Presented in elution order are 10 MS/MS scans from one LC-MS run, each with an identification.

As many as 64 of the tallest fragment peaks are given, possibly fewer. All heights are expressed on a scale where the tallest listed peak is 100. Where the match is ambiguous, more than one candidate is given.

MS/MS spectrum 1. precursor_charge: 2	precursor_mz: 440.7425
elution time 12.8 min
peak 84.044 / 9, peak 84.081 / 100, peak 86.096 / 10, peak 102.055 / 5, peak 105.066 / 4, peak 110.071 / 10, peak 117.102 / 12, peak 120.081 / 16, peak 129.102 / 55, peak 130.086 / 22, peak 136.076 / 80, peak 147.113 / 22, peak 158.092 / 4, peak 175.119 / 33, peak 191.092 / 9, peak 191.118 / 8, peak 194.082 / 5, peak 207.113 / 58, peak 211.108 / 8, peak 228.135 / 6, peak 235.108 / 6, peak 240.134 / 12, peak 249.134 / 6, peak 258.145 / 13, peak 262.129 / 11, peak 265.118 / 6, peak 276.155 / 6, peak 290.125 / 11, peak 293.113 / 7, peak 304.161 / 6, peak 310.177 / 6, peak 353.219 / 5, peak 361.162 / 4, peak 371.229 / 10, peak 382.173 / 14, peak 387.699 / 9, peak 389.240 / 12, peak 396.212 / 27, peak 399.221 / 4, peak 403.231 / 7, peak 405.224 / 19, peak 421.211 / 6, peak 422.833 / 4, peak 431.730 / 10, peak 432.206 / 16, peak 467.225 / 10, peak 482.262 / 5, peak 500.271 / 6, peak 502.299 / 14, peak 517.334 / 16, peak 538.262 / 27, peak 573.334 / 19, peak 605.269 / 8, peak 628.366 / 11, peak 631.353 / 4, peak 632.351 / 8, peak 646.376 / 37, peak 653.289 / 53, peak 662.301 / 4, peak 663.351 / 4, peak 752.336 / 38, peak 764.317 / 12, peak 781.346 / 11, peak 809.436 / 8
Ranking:
1. AYEKLEK	very high, 99%
Formula: C40H65N9O13 | Measured neutral mass: 879.470 Da
Interpreted peaks: 84.04 is imm. E-H2O, 84.08 is imm. K-NH3, 86.10 is imm. L/I, 102.06 is imm. E, 129.10 is y(1)-H2O, 130.09 is y(1)-NH3, 136.08 is imm. Y, 147.11 is y(1), 207.11 is a(2), 235.11 is b(2), 258.15 is y(2)-H2O, 276.16 is y(2), 371.23 is y(3)-H2O, 389.24 is y(3), 405.22 is y(6)(2+), 421.21 is int YEK, 500.27 is int EKLE, 517.33 is y(4), 628.37 is y(5)-H2O, 646.38 is y(5), 809.44 is y(6)

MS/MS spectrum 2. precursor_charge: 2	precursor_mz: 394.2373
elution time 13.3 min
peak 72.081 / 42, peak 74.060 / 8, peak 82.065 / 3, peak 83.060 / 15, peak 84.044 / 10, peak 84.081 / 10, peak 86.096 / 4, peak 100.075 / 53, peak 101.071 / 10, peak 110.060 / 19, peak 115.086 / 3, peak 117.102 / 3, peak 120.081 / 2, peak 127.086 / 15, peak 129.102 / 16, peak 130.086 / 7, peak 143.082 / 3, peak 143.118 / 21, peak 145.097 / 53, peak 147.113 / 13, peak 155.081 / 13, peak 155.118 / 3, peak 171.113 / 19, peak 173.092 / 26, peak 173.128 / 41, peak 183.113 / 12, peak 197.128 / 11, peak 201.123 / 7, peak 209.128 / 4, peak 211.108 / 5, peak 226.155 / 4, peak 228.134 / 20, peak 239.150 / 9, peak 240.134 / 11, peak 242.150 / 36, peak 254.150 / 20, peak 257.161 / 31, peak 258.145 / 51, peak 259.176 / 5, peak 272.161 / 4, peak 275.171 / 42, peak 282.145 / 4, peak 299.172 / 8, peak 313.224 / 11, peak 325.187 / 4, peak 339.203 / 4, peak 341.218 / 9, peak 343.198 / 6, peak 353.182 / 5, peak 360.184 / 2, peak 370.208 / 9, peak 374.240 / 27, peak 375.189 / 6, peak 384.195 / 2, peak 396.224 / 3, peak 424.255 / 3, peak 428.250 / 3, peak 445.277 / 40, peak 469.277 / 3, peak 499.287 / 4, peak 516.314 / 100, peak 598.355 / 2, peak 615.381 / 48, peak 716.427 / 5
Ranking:
1. ATVAAVQK	very high, 99%
Formula: C34H62N10O11 | Measured neutral mass: 786.460 Da
Interpreted peaks: 72.08 is imm. V, 74.06 is imm. T, 84.04 is imm. Q-NH3, 84.08 is imm. K-NH3, 101.07 is imm. Q, 115.09 is int AA-CO, 129.10 is y(1)-H2O, 130.09 is y(1)-NH3, 143.08 is int AA, 143.12 is int VA-CO, 145.10 is a(2), 147.11 is y(1), 155.08 is b(2)-H2O, 171.11 is int VA, 173.09 is b(2), 173.13 is int TV-CO, 183.11 is int TV-H2O, 201.12 is int TV, 228.13 is int VQ, 242.15 is int VAA, 254.15 is b(3)-H2O, 257.16 is y(2)-H2O, 258.15 is y(2)-NH3, 272.16 is b(3), 275.17 is y(2), 299.17 is int AVQ, 325.19 is b(4)-H2O, 341.22 is int VAAV, 343.20 is b(4), 370.21 is int AAVQ, 374.24 is y(3), 396.22 is b(5)-H2O, 428.25 is y(4)-NH3, 445.28 is y(4), 499.29 is y(5)-NH3, 516.31 is y(5), 598.36 is y(6)-NH3, 615.38 is y(6), 716.43 is y(7)

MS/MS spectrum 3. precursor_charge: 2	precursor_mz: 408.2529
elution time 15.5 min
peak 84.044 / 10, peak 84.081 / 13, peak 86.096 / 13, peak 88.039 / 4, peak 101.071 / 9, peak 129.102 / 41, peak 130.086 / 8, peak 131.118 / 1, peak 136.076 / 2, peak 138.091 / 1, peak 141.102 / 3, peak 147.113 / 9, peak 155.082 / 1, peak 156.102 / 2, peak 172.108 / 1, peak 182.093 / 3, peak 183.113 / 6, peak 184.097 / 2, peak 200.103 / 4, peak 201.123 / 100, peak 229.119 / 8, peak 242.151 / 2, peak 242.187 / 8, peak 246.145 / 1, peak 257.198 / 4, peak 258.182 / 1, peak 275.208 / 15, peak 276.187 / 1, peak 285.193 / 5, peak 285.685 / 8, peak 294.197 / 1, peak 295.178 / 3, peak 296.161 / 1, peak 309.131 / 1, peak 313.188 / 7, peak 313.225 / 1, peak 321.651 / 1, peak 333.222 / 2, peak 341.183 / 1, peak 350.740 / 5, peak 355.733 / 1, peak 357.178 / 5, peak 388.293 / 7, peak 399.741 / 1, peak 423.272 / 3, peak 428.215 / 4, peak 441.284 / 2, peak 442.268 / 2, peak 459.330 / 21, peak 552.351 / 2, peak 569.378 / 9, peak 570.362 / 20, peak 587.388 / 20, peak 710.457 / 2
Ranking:
1. DLQALKK	very high, 99%
Formula: C36H66N10O11 | Measured neutral mass: 814.491 Da
Interpreted peaks: 84.04 is imm. Q-NH3, 84.08 is imm. K-NH3, 86.10 is imm. L/I, 88.04 is a(1), 101.07 is imm. Q, 129.10 is y(1)-H2O, 130.09 is y(1)-NH3, 147.11 is y(1), 172.11 is int QA-CO, 200.10 is int QA, 201.12 is a(2), 229.12 is b(2), 242.15 is int LQ, 242.19 is int LK, 257.20 is y(2)-H2O, 258.18 is y(2)-NH3, 275.21 is y(2), 285.69 is y(5)-NH3(2+), 294.20 is y(5)(2+), 313.19 is int LQA, 313.23 is int ALK, 350.74 is y(6)(2+), 357.18 is b(3), 388.29 is y(3), 399.74 is precursor-NH3(2+), 428.22 is b(4), 441.28 is int QALK, 459.33 is y(4), 570.36 is y(5)-NH3, 587.39 is y(5)

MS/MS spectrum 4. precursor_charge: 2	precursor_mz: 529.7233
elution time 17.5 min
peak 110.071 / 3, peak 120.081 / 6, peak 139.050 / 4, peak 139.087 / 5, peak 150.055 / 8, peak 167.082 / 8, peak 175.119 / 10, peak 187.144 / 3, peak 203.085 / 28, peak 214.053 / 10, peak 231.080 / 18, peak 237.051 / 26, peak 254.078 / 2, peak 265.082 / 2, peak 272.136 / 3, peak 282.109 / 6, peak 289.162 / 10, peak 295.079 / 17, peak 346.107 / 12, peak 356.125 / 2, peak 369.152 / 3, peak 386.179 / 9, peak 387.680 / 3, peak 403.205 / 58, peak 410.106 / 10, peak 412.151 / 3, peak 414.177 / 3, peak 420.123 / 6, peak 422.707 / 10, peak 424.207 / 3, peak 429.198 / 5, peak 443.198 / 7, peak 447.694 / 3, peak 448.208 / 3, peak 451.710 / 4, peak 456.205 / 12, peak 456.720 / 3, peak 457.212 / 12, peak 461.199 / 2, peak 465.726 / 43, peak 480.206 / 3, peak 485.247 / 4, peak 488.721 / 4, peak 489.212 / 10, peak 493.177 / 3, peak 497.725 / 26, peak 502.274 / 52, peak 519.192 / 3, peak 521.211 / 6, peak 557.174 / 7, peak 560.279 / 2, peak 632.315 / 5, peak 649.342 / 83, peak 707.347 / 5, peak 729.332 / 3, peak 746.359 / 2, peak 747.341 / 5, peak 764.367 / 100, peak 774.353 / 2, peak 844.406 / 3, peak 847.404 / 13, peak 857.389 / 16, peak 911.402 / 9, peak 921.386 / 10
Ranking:
1. M(+15.99)M(+15.99)DFVNNR	very high, 99%
Formula: C42H67N13O15S2 | Measured neutral mass: 1057.432 Da
Interpreted peaks: 120.08 is imm. F, 175.12 is y(1), 231.08 is b(2)-CH4SO, 272.14 is y(2)-NH3, 289.16 is y(2), 295.08 is b(2), 346.11 is b(3)-CH4SO, 386.18 is y(3)-NH3, 403.21 is y(3), 410.11 is b(3), 424.21 is y(7)-CH4SO(2+), 447.69 is y(7)-NH3(2+), 456.21 is y(7)(2+), 485.25 is y(4)-NH3, 493.18 is b(4)-CH4SO, 497.73 is precursor-CH4SO(2+), 502.27 is y(4), 521.21 is precursor-NH3(2+), 557.17 is b(4), 632.32 is y(5)-NH3, 649.34 is y(5), 746.36 is y(6)-H2O, 747.34 is y(6)-NH3, 764.37 is y(6), 847.40 is y(7)-CH4SO, 911.40 is y(7)

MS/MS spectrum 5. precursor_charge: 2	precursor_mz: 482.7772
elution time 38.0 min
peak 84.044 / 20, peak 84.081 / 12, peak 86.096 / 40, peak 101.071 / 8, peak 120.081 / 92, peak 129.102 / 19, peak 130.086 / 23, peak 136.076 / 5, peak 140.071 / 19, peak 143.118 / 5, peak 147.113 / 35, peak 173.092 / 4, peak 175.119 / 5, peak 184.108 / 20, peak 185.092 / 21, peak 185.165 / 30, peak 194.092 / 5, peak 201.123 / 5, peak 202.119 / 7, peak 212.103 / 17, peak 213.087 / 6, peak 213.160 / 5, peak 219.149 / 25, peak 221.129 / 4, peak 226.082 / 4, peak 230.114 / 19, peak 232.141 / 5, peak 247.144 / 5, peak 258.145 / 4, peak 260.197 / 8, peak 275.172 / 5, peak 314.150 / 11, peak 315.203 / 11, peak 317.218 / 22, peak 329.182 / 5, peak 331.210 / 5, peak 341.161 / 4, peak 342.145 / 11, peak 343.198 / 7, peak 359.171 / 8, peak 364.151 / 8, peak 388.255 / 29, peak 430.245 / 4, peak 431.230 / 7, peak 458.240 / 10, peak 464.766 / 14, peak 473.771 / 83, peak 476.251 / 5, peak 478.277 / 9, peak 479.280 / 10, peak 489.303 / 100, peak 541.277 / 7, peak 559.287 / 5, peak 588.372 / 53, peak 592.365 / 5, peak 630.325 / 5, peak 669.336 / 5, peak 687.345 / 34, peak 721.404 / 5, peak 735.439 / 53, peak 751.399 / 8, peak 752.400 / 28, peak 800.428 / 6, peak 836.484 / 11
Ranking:
1. QTFVTAGIK	very high, 99%
Formula: C44H73N11O13 | Measured neutral mass: 963.540 Da
Interpreted peaks: 84.04 is imm. Q-NH3, 84.08 is imm. K-NH3, 86.10 is imm. L/I, 101.07 is a(1), 120.08 is imm. F, 129.10 is y(1)-H2O, 130.09 is y(1)-NH3, 147.11 is y(1), 173.09 is int TA, 201.12 is int VT, 202.12 is a(2), 212.10 is b(2)-H2O, 213.09 is b(2)-NH3, 219.15 is int FV-CO, 230.11 is b(2), 247.14 is int FV, 260.20 is y(2), 317.22 is y(3), 329.18 is int VTAG, 343.20 is int TAGI, 359.17 is b(3)-H2O, 388.26 is y(4), 458.24 is b(4)-H2O, 473.77 is precursor-H2O(2+), 476.25 is b(4), 489.30 is y(5), 559.29 is b(5)-H2O, 588.37 is y(6), 630.33 is b(6)-H2O, 687.35 is b(7)-H2O, 735.44 is y(7), 800.43 is b(8)-H2O, 836.48 is y(8)

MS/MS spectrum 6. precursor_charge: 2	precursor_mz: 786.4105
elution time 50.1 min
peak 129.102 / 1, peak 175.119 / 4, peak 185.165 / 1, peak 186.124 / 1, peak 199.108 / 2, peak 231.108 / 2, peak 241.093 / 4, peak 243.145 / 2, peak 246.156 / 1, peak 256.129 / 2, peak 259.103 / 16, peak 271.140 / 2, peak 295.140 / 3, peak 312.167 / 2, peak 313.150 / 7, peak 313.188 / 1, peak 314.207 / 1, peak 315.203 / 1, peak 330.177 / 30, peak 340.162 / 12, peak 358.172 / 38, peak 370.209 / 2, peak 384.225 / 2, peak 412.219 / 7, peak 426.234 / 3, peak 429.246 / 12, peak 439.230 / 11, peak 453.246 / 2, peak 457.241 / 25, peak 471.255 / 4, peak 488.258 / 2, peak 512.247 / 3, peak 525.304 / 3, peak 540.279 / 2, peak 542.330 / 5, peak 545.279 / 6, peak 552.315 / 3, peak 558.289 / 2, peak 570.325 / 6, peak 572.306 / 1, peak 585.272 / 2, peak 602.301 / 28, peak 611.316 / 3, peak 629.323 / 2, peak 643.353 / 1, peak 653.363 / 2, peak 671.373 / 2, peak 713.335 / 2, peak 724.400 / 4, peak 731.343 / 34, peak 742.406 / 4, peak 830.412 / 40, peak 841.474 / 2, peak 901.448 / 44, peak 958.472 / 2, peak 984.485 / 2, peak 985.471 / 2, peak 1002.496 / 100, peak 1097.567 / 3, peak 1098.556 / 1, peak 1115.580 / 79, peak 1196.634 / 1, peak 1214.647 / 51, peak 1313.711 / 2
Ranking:
1. SGGGVVITAVEGGGNAAR	very high, 99%
Formula: C64H110N22O24 | Measured neutral mass: 1570.806 Da
Interpreted peaks: 175.12 is y(1), 231.11 is a(4), 241.09 is b(4)-H2O, 246.16 is y(2), 259.10 is b(4), 271.14 is int GGGV, 313.19 is int GGVV, 314.21 is int VIT, 330.18 is a(5), 340.16 is b(5)-H2O, 358.17 is b(5), 429.25 is a(6), 439.23 is b(6)-H2O, 457.24 is b(6), 488.26 is y(5), 542.33 is a(7), 545.28 is y(6), 552.32 is b(7)-H2O, 558.29 is y(12)(2+), 570.33 is b(7), 585.27 is y(7)-NH3, 602.30 is y(7), 653.36 is b(8)-H2O, 671.37 is b(8), 713.34 is y(8)-H2O, 724.40 is b(9)-H2O, 731.34 is y(8), 742.41 is b(9), 830.41 is y(9), 841.47 is b(10), 901.45 is y(10), 984.49 is y(11)-H2O, 985.47 is y(11)-NH3, 1002.50 is y(11), 1097.57 is y(12)-H2O, 1098.56 is y(12)-NH3, 1115.58 is y(12), 1196.63 is y(13)-H2O, 1214.65 is y(13), 1313.71 is y(14)

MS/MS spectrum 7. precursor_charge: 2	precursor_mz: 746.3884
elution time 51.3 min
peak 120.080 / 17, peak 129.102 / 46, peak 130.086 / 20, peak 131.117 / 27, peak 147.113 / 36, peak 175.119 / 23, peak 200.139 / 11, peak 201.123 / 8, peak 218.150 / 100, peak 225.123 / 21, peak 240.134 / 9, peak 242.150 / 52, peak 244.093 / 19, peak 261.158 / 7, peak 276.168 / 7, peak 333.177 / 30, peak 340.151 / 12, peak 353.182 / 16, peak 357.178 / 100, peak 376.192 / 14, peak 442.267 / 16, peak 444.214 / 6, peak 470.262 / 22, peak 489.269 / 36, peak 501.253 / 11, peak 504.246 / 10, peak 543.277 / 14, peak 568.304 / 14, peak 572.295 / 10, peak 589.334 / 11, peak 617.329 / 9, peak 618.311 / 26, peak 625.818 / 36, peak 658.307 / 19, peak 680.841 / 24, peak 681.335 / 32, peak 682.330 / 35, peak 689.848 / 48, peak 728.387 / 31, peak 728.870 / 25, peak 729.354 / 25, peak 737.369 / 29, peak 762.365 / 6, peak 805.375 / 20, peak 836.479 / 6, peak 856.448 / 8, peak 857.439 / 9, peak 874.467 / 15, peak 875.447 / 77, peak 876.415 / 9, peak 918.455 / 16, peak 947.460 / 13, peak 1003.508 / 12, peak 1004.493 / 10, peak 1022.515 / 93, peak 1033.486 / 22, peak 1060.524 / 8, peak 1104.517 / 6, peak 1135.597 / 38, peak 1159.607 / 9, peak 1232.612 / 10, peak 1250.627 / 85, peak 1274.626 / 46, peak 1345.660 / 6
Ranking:
1. LQDLFKEEGVDAK	very high, 99%
Formula: C66H106N16O23 | Measured neutral mass: 1490.762 Da
Interpreted peaks: 120.08 is imm. F, 129.10 is y(1)-H2O, 130.09 is y(1)-NH3, 147.11 is y(1), 200.14 is y(2)-H2O, 201.12 is y(2)-NH3, 218.15 is y(2), 225.12 is b(2)-NH3, 242.15 is b(2), 244.09 is int QD, 261.16 is int LF, 276.17 is int FK, 333.18 is y(3), 340.15 is b(3)-NH3, 357.18 is b(3), 442.27 is a(4), 470.26 is b(4), 489.27 is y(5), 504.25 is int QDLF, 568.30 is y(10)(2+), 589.33 is a(5), 617.33 is b(5), 618.31 is y(6), 625.82 is y(11)(2+), 680.84 is y(12)-H2O(2+), 681.34 is y(12)-NH3(2+), 689.85 is y(12)(2+), 856.45 is b(7)-H2O, 857.44 is b(7)-NH3, 874.47 is b(7), 875.45 is y(8), 1003.51 is b(8), 1022.52 is y(9), 1060.52 is b(9), 1135.60 is y(10), 1159.61 is b(10), 1232.61 is y(11)-H2O, 1250.63 is y(11), 1274.63 is b(11), 1345.66 is b(12)

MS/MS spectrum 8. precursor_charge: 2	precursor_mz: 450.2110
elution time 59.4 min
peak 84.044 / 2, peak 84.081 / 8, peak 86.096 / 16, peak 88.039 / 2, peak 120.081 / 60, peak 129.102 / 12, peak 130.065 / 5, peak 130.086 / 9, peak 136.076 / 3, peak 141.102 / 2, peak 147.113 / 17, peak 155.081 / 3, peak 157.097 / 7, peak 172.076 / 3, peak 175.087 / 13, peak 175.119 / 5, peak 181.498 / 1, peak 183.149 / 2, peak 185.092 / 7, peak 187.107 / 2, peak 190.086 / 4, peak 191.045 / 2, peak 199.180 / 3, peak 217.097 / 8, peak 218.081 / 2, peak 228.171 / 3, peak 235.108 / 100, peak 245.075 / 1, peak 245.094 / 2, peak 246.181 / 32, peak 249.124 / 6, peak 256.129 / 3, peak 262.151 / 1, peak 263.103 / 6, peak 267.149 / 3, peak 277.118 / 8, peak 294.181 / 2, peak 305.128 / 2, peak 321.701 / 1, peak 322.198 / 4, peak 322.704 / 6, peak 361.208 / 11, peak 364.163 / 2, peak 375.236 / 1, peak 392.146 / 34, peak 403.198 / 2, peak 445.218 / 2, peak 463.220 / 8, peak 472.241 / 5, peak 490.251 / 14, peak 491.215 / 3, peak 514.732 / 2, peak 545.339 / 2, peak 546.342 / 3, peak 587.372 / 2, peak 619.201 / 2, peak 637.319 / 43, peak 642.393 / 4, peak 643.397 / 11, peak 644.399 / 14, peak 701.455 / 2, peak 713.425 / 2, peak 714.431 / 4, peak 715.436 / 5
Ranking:
1. DFFEDVK	very high, 99%
Formula: C42H58N8O14 | Measured neutral mass: 898.407 Da
Interpreted peaks: 84.04 is imm. E-H2O, 84.08 is imm. K-NH3, 88.04 is a(1), 120.08 is imm. F, 129.10 is y(1)-H2O, 130.09 is y(1)-NH3, 147.11 is y(1), 228.17 is y(2)-H2O, 235.11 is a(2), 245.08 is int ED, 245.09 is b(2)-H2O, 246.18 is y(2), 249.12 is int FE-CO, 263.10 is b(2), 277.12 is int FE, 361.21 is y(3), 392.15 is int FED, 472.24 is y(4)-H2O, 490.25 is y(4), 491.22 is int FEDV, 637.32 is y(5)

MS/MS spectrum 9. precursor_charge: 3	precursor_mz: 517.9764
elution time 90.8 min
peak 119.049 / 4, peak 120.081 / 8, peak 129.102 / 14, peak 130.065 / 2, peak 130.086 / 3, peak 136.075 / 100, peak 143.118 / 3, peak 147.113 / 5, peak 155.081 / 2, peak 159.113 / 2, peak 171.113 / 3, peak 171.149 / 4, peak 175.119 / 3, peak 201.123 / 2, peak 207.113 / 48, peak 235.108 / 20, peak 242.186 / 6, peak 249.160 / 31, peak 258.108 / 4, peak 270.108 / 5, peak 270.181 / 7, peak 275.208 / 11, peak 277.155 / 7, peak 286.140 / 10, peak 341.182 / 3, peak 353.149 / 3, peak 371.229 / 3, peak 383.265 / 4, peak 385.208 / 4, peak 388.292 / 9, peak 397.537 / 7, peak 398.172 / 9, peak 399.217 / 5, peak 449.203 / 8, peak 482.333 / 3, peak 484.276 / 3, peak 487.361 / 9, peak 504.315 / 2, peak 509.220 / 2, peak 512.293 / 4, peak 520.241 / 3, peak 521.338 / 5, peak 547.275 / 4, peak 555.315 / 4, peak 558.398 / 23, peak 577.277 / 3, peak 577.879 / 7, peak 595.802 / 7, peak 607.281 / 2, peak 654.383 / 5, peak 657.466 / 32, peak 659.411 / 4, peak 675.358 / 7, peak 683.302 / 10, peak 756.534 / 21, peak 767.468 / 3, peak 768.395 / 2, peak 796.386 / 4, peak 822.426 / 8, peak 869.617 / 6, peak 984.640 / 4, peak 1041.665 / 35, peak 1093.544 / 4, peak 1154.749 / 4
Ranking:
1. YAYIGDIVVAVIKK	very high, 99%
Formula: C75H122N16O19 | Measured neutral mass: 1550.907 Da
Interpreted peaks: 129.10 is y(1)-H2O, 130.09 is y(1)-NH3, 136.08 is imm. Y, 143.12 is int IG-CO, 147.11 is y(1), 171.11 is int IG, 207.11 is a(2), 235.11 is b(2), 242.19 is int IK, 249.16 is int YI-CO, 270.18 is int VVA, 275.21 is y(2), 277.16 is int YI, 286.14 is int IGD, 383.27 is int IVVA, 385.21 is int GDIV, 388.29 is y(3), 398.17 is b(3), 449.20 is int YIGD, 487.36 is y(4), 521.34 is y(10)(2+), 558.40 is y(5), 577.88 is y(11)(2+), 657.47 is y(6), 659.41 is y(12)(2+), 683.30 is b(6), 756.53 is y(7), 768.40 is a(7), 796.39 is b(7), 869.62 is y(8), 984.64 is y(9), 1041.67 is y(10), 1154.75 is y(11)

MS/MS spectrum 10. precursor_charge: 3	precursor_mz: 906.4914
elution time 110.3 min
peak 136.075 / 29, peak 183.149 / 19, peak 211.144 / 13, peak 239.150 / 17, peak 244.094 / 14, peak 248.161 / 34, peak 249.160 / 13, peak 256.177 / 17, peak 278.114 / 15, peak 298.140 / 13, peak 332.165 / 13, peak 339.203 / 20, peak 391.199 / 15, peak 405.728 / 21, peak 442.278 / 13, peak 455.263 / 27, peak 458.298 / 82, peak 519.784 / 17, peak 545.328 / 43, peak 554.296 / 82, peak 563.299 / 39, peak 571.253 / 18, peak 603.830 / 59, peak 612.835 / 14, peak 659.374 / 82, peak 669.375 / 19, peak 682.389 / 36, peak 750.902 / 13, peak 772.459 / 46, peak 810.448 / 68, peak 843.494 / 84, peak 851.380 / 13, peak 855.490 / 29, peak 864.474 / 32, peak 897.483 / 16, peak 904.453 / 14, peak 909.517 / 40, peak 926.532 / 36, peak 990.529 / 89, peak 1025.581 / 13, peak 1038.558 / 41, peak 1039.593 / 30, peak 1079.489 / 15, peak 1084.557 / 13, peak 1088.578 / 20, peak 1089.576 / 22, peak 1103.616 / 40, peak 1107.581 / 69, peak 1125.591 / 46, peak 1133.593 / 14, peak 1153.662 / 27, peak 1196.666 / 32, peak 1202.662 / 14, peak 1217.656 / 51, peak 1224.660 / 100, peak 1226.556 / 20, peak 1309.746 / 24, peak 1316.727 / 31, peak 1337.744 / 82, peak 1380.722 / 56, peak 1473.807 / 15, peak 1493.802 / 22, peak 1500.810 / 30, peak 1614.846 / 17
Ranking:
1. VRPTIDQVESVLYNLM(+15.99)AINSPITK	very high, 99%
Formula: C120H201N31O38S | Measured neutral mass: 2716.452 Da
Interpreted peaks: 136.08 is imm. Y, 183.15 is int PI-CO, 211.14 is int PI, 239.15 is b(2)-NH3, 244.09 is int DQ, 248.16 is y(2), 256.18 is b(2), 278.11 is int YN, 332.17 is int LM(+15.99)A, 391.20 is int LYN, 405.73 is b(7)(2+), 455.26 is b(8)(2+), 458.30 is y(4), 519.78 is b(9)(2+), 545.33 is y(5), 554.30 is b(10)-H2O(2+), 563.30 is b(10)(2+), 603.83 is b(11)-H2O(2+), 612.84 is b(11)(2+), 659.37 is y(6), 669.38 is b(12)(2+), 682.39 is b(6), 750.90 is b(13)(2+), 772.46 is y(7), 810.45 is b(7), 843.49 is y(8), 864.47 is b(15)(2+), 909.52 is b(8), 926.53 is y(9)-CH4SO, 990.53 is y(9), 1038.56 is b(9), 1103.62 is y(10), 1107.58 is b(10)-H2O, 1125.59 is b(10), 1153.66 is y(11)-CH4SO, 1196.67 is a(11), 1217.66 is y(11), 1224.66 is b(11), 1309.75 is a(12), 1316.73 is y(12)-CH4SO, 1337.74 is b(12), 1380.72 is y(12), 1493.80 is y(13), 1500.81 is b(13), 1614.85 is b(14)

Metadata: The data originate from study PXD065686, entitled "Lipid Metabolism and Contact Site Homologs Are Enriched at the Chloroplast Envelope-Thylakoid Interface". Sample origin: Lathyrus oleraceus. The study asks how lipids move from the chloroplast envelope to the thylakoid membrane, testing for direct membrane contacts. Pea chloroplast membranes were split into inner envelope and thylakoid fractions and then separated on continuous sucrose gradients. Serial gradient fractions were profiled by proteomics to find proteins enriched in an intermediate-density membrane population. Sample conditions: material: chloroplast membrane fraction; extract: sucrose gradient membrane fraction, in-gel tryptic digest. The sample was digested using trypsin. Acquisition was done on Orbitrap Eclipse.